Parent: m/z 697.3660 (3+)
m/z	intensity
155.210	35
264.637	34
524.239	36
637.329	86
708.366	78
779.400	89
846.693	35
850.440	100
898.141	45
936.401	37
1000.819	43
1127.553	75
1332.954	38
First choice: FPEVPEVSLELAAALDYAR
Confidence in the match: good
Modifications: none | Molecular formula: C96H148N22O30 | Monoisotopic mass: 2089.0732 Da | Error: +1.4 ppm | Intensity explained: 63% | Backbone bonds with an ion: 6 of 18 | Neutral mass: 2089.076 Da | Order taken from the database: F1-E10, D16-R19
Peak assignments:
155.210	35	n/a
264.637	34	n/a
524.239	36	y4
637.329	86	y5
708.366	78	y6
779.400	89	y7
846.693	35	n/a
850.440	100	y8
898.141	45	n/a
936.401	37	n/a
1000.819	43	n/a
1127.553	75	b10
1332.954	38	n/a

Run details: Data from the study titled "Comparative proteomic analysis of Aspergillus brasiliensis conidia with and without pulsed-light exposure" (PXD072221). This sample is of Aspergillus brasiliensis CBS 101740 origin. Experimental condition: strain: CBS 101740; material: conidia; treatment: untreated control; dose: 0 J/cm2. Protein digestion was performed with trypsin. These spectra were measured on Q Exactive HF.